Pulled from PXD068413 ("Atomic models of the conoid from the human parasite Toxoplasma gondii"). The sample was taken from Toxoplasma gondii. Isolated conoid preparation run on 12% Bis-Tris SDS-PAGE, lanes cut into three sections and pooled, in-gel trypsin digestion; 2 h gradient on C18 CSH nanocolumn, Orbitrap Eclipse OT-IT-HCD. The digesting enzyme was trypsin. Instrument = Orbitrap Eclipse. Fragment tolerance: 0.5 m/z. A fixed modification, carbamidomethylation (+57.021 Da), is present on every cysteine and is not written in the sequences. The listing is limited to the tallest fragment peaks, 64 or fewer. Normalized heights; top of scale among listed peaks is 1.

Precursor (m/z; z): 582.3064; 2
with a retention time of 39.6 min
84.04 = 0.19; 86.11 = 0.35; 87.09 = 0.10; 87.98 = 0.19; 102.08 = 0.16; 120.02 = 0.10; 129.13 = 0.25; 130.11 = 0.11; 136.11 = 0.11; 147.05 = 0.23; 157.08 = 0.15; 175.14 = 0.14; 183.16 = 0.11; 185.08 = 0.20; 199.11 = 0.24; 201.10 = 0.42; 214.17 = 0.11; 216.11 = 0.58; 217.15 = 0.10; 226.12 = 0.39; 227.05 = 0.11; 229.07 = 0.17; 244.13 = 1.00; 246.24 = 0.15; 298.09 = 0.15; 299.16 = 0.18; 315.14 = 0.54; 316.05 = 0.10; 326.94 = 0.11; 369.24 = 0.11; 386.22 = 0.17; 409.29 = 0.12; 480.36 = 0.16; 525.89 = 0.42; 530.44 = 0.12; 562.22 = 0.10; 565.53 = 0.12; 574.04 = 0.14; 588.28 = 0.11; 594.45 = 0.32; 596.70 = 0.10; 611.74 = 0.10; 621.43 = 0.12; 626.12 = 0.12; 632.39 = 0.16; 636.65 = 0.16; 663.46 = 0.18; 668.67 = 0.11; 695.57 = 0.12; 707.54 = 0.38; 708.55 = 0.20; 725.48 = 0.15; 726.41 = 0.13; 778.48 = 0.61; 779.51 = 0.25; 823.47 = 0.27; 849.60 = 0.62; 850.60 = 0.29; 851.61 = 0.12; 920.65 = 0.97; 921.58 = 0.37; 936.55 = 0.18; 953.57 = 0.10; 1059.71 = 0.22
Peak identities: y(1) at 147.05; y(2) at 246.24; y(3) at 409.29; y(4) at 480.36; y(5) at 594.45; y(6) at 707.54; y(7) at 778.48; y(8) at 849.60; y(9) at 920.65; b(2) at 244.13; b(3) at 315.14; b(4) at 386.22; y(1)-H2O at 129.13; b(2)-H2O at 226.12; b(3)-NH3 at 298.09; b(4)-NH3 at 369.24; a(2) at 216.11; imm L/I at 86.11; imm Y at 136.11; y(6) 13C at 708.55; y(7) 13C at 779.51; y(8) 13C at 850.60; y(9) 13C at 921.58
Sequence: NEAAALNAYVK - confident
PTMs: none; Formula: C51H82N14O17; Intensity explained: 57%; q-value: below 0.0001; Source protein: B-box zinc finger domain-containing protein (TGME49_271880, S8EYN4); Location: 345-355; Organism: Toxoplasma gondii; Observed mass: 1162.598 Da; Residues the ladder does not order: N1-E2